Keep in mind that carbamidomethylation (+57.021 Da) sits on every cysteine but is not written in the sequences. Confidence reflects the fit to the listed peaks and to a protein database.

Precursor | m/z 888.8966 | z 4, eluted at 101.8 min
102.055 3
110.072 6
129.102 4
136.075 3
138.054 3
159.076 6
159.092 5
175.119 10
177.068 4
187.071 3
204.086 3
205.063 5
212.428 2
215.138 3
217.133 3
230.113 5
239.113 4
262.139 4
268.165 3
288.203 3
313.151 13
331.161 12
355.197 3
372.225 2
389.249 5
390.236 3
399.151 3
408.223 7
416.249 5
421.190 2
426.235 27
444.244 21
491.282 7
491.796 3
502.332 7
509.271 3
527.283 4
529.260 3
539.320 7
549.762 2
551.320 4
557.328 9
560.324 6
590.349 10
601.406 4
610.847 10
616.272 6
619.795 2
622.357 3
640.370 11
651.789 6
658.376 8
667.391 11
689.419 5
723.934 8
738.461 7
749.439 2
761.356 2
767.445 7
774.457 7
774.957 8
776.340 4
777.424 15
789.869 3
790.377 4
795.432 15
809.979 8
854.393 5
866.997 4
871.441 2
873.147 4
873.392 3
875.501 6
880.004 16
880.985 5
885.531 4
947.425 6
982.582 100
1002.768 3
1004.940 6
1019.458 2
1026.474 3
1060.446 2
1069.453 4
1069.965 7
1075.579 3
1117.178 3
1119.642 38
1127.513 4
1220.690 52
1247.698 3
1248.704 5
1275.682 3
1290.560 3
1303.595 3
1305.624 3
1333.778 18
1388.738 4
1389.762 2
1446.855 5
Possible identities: {"M(+15.99)GPFVERGPDEAIEDGEEGSEDDAEWVVTKDK": 0.90}
Molecular formula: C150H226N38O60S | Calculated monoisotopic mass: 3551.5522 Da | Mass error: +1.4 ppm | Explained intensity: 15% | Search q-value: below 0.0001 | Source protein: EH domain-containing protein 2 (Ehd2, Q8BH64) | Position in protein: 419-450 | Measured neutral mass: 3551.557 Da | Residues the ladder does not order: M1-G2, P3-E11, G16-E17, S20-E21, A24-E25, D31-K32
Fragment ions:
| m/z | ion |
|---|---|
| 102.06 | imm E |
| 129.10 | y1-18 |
| 159.09 | imm W |
| 177.07 | a2 |
| 205.06 | b2 |
| 262.14 | y2 |
| 372.23 | y3-18 |
| 390.24 | y3 |
| 491.28 | y4 |
| 590.35 | y5 |
| 616.27 | b11^2 |
| 651.79 | b12^2 |
| 689.42 | y6 |
| 761.36 | y13^2 |
| 789.87 | y14^2 |
| 790.38 | y14^2 isotope |
| 854.39 | y15^2 |
| 873.39 | b8-17 |
| 875.50 | y7 |
| 947.43 | y17^2 |
| 1004.94 | y18^2 |
| 1060.45 | y19-18^2 |
| 1069.45 | y19^2 |
| 1075.58 | y9 |
| 1305.62 | y11 |
Another precursor seems to contribute: SAATLITHPFHVITLR [z=2] - b2 159.08, y1 175.12, b3 230.11, y2 288.20, b4 331.16, y3 389.25, b5 444.24, y4 502.33, b6 557.33, y5 601.41, b7 658.38, y6 738.46, b8 795.43, y7 885.53, y8 982.58, y9 1119.64, y10 1220.69, b12 1275.68, y11 1333.78, y12 1446.86

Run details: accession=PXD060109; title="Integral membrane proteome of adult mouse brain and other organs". Sample organism: Mus musculus. Experimental condition: genotype: wild type; material: lung; extract: integral membrane fraction (carbonate-extracted); time: adult. For digestion, trypsin was used.